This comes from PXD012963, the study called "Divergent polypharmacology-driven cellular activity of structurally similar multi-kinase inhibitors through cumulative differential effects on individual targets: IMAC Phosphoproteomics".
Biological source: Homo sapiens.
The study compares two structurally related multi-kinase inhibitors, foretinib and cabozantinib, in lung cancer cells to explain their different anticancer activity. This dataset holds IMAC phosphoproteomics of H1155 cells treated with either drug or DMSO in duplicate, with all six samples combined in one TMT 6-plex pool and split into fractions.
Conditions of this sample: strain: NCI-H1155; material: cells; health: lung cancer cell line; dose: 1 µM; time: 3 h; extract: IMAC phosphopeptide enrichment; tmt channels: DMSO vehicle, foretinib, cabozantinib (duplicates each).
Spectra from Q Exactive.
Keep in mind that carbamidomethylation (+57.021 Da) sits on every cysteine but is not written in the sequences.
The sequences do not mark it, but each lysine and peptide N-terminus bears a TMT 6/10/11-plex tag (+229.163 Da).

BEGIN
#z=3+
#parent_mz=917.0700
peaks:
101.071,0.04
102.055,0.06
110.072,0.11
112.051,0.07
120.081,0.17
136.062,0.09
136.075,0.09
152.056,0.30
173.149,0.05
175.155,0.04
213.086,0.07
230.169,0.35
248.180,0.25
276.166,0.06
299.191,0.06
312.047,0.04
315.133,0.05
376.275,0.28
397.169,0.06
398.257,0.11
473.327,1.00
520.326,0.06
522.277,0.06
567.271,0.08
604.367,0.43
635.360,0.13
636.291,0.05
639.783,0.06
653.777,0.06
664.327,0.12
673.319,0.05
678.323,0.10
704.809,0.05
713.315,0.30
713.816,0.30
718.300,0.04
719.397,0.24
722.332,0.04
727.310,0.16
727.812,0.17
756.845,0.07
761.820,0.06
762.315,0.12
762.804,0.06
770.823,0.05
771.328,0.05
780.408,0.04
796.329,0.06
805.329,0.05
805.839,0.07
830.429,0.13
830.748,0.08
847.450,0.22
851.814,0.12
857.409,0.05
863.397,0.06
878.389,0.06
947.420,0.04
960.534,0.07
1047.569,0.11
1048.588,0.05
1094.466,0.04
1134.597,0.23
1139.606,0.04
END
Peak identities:
- imm Q, 101.07
- imm E, 102.06
- imm F, 120.08
- cleaved tag, 230.17
- y1, 376.28
- b1, 397.17
- b2-H3PO4, 398.26
- y2, 473.33
- b3, 567.27
- y3, 604.37
- b4-H3PO4, 636.29
- y4, 719.40
- y5-NH3, 830.43
- y5, 847.45
- b6-H3PO4, 878.39
- y6, 960.53
- y7, 1047.57
- y7 isotope, 1048.59
- b8-H3PO4, 1094.47
- y8, 1134.60
Possible identities:
* S[Phospho]VAS[Phospho]NQSEM[Oxidation]EFSSLQDMPK - 98%
Mods: phosphorylation on S1, phosphorylation on S4 and oxidation on M9
Formula: C103[13C]8H181N25[15N]2O45P2S2
Monoisotopic mass: 2748.1831 Da
Error: +1.9 ppm
Protein's organism: Homo sapiens
Precursor neutral mass: 2748.188 Da